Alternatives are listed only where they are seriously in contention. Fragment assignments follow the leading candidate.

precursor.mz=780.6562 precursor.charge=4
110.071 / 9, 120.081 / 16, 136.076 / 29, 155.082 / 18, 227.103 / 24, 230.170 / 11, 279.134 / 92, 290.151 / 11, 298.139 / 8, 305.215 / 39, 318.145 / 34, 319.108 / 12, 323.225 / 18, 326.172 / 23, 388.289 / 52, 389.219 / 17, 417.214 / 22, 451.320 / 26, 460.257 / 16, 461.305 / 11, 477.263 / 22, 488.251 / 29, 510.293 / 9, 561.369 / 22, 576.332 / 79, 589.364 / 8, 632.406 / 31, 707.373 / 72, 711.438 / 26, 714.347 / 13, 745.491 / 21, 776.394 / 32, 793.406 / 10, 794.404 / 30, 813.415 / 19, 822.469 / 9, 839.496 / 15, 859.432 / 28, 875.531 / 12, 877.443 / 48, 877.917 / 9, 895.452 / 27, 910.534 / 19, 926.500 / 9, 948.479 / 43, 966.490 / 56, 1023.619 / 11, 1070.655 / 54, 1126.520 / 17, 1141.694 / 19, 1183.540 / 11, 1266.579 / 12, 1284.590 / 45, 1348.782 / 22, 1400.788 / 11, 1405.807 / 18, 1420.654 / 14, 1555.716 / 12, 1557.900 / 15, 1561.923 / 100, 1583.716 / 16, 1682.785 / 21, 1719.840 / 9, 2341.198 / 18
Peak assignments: y2 +PY = 279.13, y3 +K(tmtpro) = 711.44, y4 +Q = 839.50, y5 +A = 910.53, y6 +L = 1023.62, y9 +PEV = 1348.78, b2 +(tmtpro)-GD = 477.26, b3 +V = 576.33, b4 +M = 707.37, b5 +S = 794.40, b6 +T = 895.45, b7 +A = 966.49, b8 +C(cam) = 1126.52, b9 +G = 1183.54, b10 +T = 1284.59, y4-NH3 = 822.47, b6-H2O = 877.44, b7-H2O = 948.48, b10-H2O = 1266.58, b12-H2O = 1420.65, b13-H2O = 1583.72, b14-H2O = 1682.79, prec-NH3^4 = 776.39, int(PG) = 155.08, int(PE) = 227.10, int(APE) = 298.14, int(PGY) = 318.15, int(C(cam)GT) = 319.11, int(PEV) = 326.17, int(PGYV) = 417.21, int(PGYVA) = 488.25, int(PEVLA) = 510.29, int(QK(tmtpro)) = 561.37, int(AQK(tmtpro)) = 632.41, int(LAQK(tmtpro)) = 745.49, imm Y = 136.08, tag ion = 305.22
Candidate: (tmtpro)-GDVMSTAC(cam)GTPGYVAPEVLAQK(tmtpro)PY
Conf.: 99%
Mods: a TMTpro tag on the N-terminus, carbamidomethylation on C8 and a TMTpro tag on K22 | Monoisotopic mass: 3118.5964 Da | Precursor error: -0.2 ppm | Share of listed intensity explained: 66% | Cleavages seen: 15 of 23 | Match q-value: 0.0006 | Protein match: calcium/calmodulin-dependent protein kinase (Camk1d, A6JLY7) | Protein positions: 175-198 | Specificity: one end was not made by the enzyme

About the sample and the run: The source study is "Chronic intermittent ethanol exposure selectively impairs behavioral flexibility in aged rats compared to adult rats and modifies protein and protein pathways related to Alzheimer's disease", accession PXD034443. Sample species: Rattus norvegicus. Sample details: material: hippocampus; time: young adult (8 weeks old at start); tmt mix: ethanol gavage and water gavage rats; fraction: 3. Cleavage enzyme: trypsin. The mass spectrometer was Q Exactive HF.